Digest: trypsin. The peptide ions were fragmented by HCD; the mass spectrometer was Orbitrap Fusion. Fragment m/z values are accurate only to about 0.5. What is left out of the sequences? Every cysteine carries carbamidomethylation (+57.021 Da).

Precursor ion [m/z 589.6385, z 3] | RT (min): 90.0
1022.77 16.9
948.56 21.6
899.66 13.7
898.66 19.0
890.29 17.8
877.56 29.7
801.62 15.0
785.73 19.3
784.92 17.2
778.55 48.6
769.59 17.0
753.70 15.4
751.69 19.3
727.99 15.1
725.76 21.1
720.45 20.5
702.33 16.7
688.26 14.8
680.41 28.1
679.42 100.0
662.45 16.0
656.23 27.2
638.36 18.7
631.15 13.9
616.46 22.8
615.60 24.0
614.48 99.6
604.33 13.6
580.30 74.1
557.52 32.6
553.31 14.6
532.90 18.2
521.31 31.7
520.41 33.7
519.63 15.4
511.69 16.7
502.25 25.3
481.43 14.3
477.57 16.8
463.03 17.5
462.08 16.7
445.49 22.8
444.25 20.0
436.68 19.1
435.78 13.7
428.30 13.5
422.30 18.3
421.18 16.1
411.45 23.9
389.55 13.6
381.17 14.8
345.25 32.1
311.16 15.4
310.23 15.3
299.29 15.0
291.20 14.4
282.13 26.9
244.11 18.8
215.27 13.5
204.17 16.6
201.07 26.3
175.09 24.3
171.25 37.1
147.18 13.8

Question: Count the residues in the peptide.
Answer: A total of 18 residues.

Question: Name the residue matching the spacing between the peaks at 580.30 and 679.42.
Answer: Spacing 99.12 -> valine (V), residue mass 99.07.

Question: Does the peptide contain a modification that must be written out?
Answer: No, there is none to report.

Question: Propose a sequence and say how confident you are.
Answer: EVAAGYEVAVVVSAMSGK
Confidence in the match: 0.99

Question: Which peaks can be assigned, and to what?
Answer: y1 (147.18), y2 (204.17), y3 (291.20), y4 (422.30), y6 (580.30), y7 (679.42), y8 (778.55), y9 (877.56), y10 (948.56), b5 (428.30), b7 (720.45), y7 M+1 (680.41)